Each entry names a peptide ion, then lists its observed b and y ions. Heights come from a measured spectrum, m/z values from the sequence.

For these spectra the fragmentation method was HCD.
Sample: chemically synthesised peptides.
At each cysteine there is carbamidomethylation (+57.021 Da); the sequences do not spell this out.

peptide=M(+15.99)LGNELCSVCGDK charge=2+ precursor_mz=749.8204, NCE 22
147.1128   900 y1
261.1267   6802 b2
318.1482   1300 b3
319.1612   3301 y3
432.1911   1899 b4
479.1919   5801 y4
534.2285   200 y9++
561.2337   3401 b5
578.2603   1200 y5
591.2499   100 y10++
619.7606   900 y11++
665.2923   5098 y6
674.3178   2500 b6
676.3027   600 y12++
825.3229   7900 y7
834.3484   1100 b7
921.3805   400 b8
938.4070   5898 y8
1020.4489   1100 b9
1067.4496   2700 y9
1180.4795   800 b10
1181.4926   3201 y10
1237.5010   200 b11
1238.5140   10000 y11
1351.5980   600 y12

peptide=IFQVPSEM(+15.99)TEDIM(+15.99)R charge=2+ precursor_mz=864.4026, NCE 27
175.1190   100 y1
261.1598   1300 b2
322.1544   200 y2
389.2183   10000 b3
435.2384   400 y3
488.2867   2000 b4
550.2654   200 y4
620.7628   4299 y10++
670.2971   1000 y11++
734.3264   300 y12++
780.3557   300 y6
807.8605   100 y13++
927.3911   300 y7
1056.4336   200 y8
1143.4657   400 y9
1240.5184   9702 y10
1339.5868   900 y11
1467.6454   200 y12

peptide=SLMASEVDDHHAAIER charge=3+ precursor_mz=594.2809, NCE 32
175.1190   1801 y1
201.1234   6899 b2
304.1616   800 y2
332.1638   2000 b3
348.6930   800 y6++
403.2010   400 b4
417.2225   2800 y7++
474.7359   1400 y8++
488.2827   1801 y4
490.2330   200 b5
532.2494   1801 y9++
559.3198   3601 y5
581.7836   4399 y10++
646.3049   2100 y11++
689.8209   9502 y12++
696.3787   4199 y6
725.3395   10000 y13++
790.8597   7700 y14++
833.4377   2200 y7
948.4646   1000 y8
1063.4916   1899 y9
1162.5599   1000 y10
1378.6345   200 y12

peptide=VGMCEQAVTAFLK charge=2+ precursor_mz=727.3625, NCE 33
147.1128   4700 y1
157.0972   2100 b2
260.1969   5298 y2
288.1376   2100 b3
407.2653   5098 y3
448.1683   1200 b4
478.3024   3999 y4
577.2109   800 b5
579.3501   9600 y5
583.7974   4099 y10++
649.3176   1000 y11++
678.4185   6499 y6
705.2695   600 b6
749.4556   10000 y7
776.3066   1100 b7
875.3750   500 b8
877.5142   8599 y8
1006.5568   10000 y9
1047.4598   400 b10
1166.5874   8198 y10
1194.5282   500 b11
1297.6279   900 y11
1354.6494   2600 y12

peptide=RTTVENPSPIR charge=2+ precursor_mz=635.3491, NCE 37
175.1190   10000 y1
258.1561   400 b2
294.1610   200 b5++
351.1825   400 b6++
359.2037   400 b3
385.2558   1500 y3
399.7089   200 b7++
443.2249   300 b8++
458.2722   800 b4
472.2878   200 y4
569.3406   3701 y5
587.3148   3999 b5
683.3835   4600 y6
701.3577   6602 b6
812.4261   2000 y7
885.4424   4199 b8
911.4945   1600 y8
982.4952   300 b9
1012.5422   2500 y9
1095.5793   1700 b10
1113.5898   4099 y10

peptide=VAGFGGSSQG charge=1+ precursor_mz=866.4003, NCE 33
171.1128   5898 b2
204.0979   9702 y2
228.1343   10000 b3
291.1299   4399 y3
375.2027   3301 b4
378.1619   3899 y4
432.2242   1600 b5
435.1834   2700 y5
489.2456   2800 b6
492.2049   7300 y6
639.2733   3899 y7
696.2947   4399 y8
767.3318   2100 y9
791.3682   1600 b9

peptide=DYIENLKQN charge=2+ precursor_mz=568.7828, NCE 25
133.0608   2500 y1
261.1194   1364 y2
279.0975   10000 b2
373.1956   114 y6++
389.2143   3296 y3
392.1816   2954 b3
429.7376   2954 y7++
502.2984   1704 y4
502.7560   227 b8++
511.2693   341 y8++
521.2242   909 b4
616.3413   4546 y5
635.2672   568 b5
745.3839   8184 y6
748.3512   1250 b6
858.4680   3977 y7
876.4462   227 b7
1004.5048   1136 b8

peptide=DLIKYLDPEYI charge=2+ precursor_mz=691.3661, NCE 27
132.1019   1200 y1
229.1183   1600 b2
295.1652   7598 y2
342.2024   900 b3
431.2395   200 b7++
470.2973   300 b4
479.7658   800 b8++
521.2606   2600 y4
544.2871   500 b9++
625.8188   300 b10++
633.3607   1200 b5
636.2875   1100 y5
746.4447   1700 b6
861.4716   5000 b7
912.4349   100 y7
958.5244   200 b8
1040.5299   700 y8
1087.5670   10000 b9
1153.6140   400 y9
1250.6304   800 b10